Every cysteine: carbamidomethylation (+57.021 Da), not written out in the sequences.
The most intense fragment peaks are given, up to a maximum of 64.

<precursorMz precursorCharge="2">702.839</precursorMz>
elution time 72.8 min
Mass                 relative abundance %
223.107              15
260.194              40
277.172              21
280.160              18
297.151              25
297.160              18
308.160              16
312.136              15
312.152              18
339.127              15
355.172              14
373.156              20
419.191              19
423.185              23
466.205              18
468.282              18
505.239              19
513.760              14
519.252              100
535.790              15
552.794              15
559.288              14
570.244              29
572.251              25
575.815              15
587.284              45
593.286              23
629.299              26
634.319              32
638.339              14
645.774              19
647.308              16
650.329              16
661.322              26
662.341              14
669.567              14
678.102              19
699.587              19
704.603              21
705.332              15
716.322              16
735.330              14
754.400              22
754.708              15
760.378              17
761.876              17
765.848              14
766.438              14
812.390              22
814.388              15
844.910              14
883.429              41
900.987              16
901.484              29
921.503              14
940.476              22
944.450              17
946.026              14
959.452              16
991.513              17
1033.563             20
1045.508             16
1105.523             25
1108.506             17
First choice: GLEPVDFQPQAGF
Est. probability: 0.65
Close rivals: none close
Measured neutral mass: 1403.663 Da
Assigned peaks: y_2 223.107 | y_5 519.252 | y_6 647.308 | y_10 1105.523 | b_6-H2O 593.286

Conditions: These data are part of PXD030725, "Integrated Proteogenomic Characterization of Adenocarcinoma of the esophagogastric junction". Species of origin: Homo sapiens. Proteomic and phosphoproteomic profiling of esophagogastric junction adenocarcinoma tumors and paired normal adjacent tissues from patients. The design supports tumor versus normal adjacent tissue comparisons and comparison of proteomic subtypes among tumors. Sample conditions: material: esophagogastric junction tissue. Protease used: trypsin. These spectra were measured on autoflex.